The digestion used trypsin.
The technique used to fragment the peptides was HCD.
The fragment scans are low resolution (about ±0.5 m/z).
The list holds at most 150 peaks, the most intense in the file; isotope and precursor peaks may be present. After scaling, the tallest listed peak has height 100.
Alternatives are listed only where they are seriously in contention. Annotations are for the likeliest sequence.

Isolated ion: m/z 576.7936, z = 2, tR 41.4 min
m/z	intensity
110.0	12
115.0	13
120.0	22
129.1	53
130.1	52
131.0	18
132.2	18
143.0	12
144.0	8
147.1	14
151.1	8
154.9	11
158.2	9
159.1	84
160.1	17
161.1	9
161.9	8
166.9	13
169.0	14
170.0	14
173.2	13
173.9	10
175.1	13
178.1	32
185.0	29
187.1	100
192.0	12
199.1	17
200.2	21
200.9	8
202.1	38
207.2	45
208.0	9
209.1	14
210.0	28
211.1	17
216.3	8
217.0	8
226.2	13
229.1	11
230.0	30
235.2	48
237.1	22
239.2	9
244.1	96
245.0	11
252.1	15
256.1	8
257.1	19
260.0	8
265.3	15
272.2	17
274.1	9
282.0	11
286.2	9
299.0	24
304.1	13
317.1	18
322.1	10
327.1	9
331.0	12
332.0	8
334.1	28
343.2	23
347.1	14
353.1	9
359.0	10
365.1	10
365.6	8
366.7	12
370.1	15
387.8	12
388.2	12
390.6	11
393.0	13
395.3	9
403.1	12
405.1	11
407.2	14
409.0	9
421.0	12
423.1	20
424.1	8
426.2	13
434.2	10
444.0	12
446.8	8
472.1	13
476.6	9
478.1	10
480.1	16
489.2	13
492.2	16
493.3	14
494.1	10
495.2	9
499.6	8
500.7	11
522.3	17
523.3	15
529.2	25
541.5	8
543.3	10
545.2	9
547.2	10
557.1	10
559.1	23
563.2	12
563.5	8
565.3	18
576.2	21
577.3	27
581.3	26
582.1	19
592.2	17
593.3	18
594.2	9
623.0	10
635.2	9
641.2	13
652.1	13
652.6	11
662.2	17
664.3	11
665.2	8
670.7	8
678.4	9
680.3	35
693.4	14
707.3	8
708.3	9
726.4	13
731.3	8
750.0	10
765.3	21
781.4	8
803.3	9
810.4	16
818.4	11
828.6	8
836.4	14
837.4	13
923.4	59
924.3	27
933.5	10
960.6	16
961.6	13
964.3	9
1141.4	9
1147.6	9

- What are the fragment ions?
  147.1 is y1; 244.1 is y2; 343.2 is y3; 480.1 is y4; 664.3 is y6; 765.3 is y7; 836.4 is y8; 923.4 is y9; 230.0 is b1; 317.1 is b2; 489.2 is b4; 129.1 is y1-H2O; 818.4 is y8-H2O; 299.0 is b2-H2O; 370.1 is b3-H2O; 202.1 is a1; 110.0 is Imm-H; 159.1 is Imm-W; 924.3 is y9 13C

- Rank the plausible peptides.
  [+43.0058]-WSATSPHVPK - fairly confident